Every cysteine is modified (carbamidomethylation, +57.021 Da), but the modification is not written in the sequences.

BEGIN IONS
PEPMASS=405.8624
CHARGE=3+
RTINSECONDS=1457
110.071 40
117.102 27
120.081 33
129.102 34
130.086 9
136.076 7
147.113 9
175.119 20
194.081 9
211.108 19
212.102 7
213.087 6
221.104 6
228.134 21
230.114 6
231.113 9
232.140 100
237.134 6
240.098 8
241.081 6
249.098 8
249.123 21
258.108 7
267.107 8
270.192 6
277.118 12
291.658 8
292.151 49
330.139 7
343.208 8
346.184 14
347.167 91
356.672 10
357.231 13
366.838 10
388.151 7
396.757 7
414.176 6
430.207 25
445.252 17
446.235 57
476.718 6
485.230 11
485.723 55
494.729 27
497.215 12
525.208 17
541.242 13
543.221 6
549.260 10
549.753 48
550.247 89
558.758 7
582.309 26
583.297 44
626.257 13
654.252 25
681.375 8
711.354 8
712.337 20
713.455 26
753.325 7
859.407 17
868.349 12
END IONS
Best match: VQEFEHVN(deam)GR
Confidence in the match: 99%
Modified residues: deamidation on N8
Monoisotopic mass: 1214.5680 Da
Error: -2.2 ppm
Explained intensity: 68%
From protein: Chromodomain-helicase-DNA-binding protein 4 (CHD4, Q14839)
Protein positions: 1506-1515
Protein's organism: Homo sapiens
Residues the ladder does not order: none
Fragment annotation:
110.071: immonium H
120.081: immonium F
175.119: y1
211.108: b2-17
228.134: b2
230.114: internal-QE-28
232.140: y2
237.134: internal-HV
240.098: internal-QE-18
249.098: internal-EH-18
249.123: internal-EF-28
258.108: internal-QE
267.107: internal-EH
277.118: internal-EF
292.151: y5^2
330.139: y3-17
347.167: y3
356.672: y6^2
414.176: internal-FEH
430.207: y7^2
446.235: y4
485.723: y8-18^2
494.729: y8^2
543.221: internal-EFEH
549.753: y9-18^2
550.247: y9-17^2
558.758: y9^2
583.297: y5
712.337: y6
753.325: b6-17
859.407: y7

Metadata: The sample was obtained from Homo sapiens. The digest was prepared with trypsin. The fragmentation method was HCD.